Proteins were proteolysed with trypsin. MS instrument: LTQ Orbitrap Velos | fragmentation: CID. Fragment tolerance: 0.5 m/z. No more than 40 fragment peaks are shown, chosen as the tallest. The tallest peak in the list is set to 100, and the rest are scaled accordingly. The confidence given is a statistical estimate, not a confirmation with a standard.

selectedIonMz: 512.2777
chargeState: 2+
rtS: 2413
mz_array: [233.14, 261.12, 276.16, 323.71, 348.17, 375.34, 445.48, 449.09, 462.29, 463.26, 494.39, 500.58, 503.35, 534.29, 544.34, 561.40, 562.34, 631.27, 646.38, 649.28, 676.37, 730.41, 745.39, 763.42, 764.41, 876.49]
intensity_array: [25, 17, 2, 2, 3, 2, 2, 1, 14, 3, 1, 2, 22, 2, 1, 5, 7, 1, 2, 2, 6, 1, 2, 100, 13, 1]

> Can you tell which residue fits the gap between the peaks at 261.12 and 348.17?
The spacing of 87.05 matches serine (S), whose residue mass is 87.03.

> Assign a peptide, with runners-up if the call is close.
FISDVSVTR 0.99

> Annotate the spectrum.
a2+ at 233.14, b2+ at 261.12, y2+ at 276.16, b3+ at 348.17, y3+ at 375.34, y4+ at 462.29, b4+ at 463.26, precursor-H2O++ at 503.35, y5+ at 561.40, b5+ at 562.34, y6+ at 676.37, b7-H2O+ at 730.41, y7+ at 763.42, y7+ isotope at 764.41